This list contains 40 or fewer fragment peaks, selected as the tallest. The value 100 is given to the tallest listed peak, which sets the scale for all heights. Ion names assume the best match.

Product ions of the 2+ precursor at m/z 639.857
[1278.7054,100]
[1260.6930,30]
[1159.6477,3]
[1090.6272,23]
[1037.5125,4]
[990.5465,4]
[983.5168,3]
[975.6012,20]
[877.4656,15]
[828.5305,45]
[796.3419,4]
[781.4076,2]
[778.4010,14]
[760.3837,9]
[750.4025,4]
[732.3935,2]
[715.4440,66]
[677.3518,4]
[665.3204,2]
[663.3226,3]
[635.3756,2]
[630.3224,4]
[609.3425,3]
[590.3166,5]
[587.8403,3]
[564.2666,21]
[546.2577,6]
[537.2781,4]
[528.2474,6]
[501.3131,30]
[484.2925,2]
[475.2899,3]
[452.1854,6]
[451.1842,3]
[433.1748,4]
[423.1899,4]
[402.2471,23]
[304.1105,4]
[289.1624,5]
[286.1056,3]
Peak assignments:
b3-H2O+: 286.1056
y2+: 289.1624
b3+: 304.1105
y3+: 402.2471
a4+: 423.1899
b4-H2O+: 433.1748
b4+: 451.1842
FLK[hydroxyisobutyryl] internal: 475.2899
y4-NH3+: 484.2925
y4+: 501.3131
b5-H2O+: 546.2577
b5+: 564.2666
DFLK[hydroxyisobutyryl] internal: 590.3166
y5+: 715.4440
a6+: 750.4025
b6-H2O+: 760.3837
b6+: 778.4010
y6+: 828.5305
b7+: 877.4656
y7+: 975.6012
b8+: 990.5465
y8+: 1090.6272
y9-H2O+: 1159.6477
parent+: 1278.7054
Candidates, best first:
1. TSDFLK[hydroxyisobutyryl]VLNR - good
PTMs: hydroxyisobutyrylation on K6
Calculated monoisotopic mass: 1277.6980 Da
Share of listed intensity explained: 84%
Bond coverage: 7 of 9
From protein: Actin-related protein 2/3 complex subunit 2 (Arpc2, Q9CVB6)
Measured neutral mass: 1277.699 Da

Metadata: Biological source: Mus musculus. Sample details: material: kidney. The enzyme used for digestion was trypsin. Analysis was carried out on timsTOF Pro. Where isotope peaks gave a fragment's charge, it was converted to its singly charged m/z.